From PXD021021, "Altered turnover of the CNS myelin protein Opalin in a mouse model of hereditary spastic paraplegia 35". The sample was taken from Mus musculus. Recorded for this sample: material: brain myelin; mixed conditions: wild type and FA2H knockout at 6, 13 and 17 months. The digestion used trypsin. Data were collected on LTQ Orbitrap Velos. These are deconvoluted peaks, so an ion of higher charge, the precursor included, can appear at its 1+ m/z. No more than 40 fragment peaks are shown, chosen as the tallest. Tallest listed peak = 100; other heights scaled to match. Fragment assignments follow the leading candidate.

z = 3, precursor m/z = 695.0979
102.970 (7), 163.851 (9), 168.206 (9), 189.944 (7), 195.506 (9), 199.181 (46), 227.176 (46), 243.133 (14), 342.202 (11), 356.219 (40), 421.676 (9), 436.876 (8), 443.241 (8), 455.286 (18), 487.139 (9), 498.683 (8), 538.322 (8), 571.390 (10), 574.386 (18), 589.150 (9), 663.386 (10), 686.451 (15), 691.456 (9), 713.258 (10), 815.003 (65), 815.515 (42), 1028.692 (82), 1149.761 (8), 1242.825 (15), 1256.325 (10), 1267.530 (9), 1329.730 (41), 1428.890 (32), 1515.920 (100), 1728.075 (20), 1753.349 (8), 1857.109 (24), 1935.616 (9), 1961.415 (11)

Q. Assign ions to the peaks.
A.
1515.920,y10
1028.692,y5
815.003,y11^2+
199.181,a2
227.176,b2
356.219,b3
1428.890,y9
1857.109,y13
1728.075,y12
455.286,b4
574.386,y3
1242.825,y7
243.133,LE internal
342.202,LEV internal
571.390,y6^2+

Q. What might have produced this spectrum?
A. LLEVLSGETLPK[TMT6plex]PTK[TMT6plex] (firm)